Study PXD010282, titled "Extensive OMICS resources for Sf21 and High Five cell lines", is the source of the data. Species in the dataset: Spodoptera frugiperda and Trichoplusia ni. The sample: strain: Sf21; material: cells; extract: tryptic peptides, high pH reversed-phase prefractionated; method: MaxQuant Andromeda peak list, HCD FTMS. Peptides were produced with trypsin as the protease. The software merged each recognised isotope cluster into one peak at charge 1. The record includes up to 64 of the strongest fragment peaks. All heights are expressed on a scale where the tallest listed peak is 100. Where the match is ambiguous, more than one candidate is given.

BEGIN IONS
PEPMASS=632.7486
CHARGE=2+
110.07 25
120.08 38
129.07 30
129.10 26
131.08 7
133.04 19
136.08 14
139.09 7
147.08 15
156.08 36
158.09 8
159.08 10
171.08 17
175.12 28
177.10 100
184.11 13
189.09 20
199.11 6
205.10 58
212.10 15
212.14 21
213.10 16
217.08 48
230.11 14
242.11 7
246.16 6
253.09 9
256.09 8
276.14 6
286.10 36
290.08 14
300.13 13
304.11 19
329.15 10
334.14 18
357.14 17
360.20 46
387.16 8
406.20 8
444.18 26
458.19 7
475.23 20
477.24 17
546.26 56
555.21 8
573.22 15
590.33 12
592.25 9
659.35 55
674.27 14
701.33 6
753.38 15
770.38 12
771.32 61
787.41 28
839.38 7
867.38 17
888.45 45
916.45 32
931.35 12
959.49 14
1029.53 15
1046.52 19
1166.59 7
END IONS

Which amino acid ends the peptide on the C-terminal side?
Histidine [H].

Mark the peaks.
{"156.08": "y1", "213.10": "y2", "300.13": "y3", "387.16": "y4", "444.18": "y5", "573.22": "y6", "674.27": "y7", "771.32": "y8", "931.35": "y9", "205.10": "b2", "334.14": "b3", "555.21": "y6-18", "177.10": "a2", "110.07": "H immonium", "120.08": "F immonium", "133.04": "C(cam) immonium"}

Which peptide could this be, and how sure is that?
GFEC[Carbamidomethyl]PTEGSSGH
Match confidence: almost certain, 99%

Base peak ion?
m/z 177.10 is assigned as a2, that is, the first 2 residues (GF), charge 1+, minus CO.

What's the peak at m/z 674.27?
m/z: 674.27 | Ion: y7 | Description: the last 7 residues (TEGSSGH), charge 1+

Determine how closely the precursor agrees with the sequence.
The calculated value is m/z 632.7486, and the resulting error is 0.0 ppm.

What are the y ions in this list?
y1, y2, y3, y4, y5, y6, y7, y8 and y9.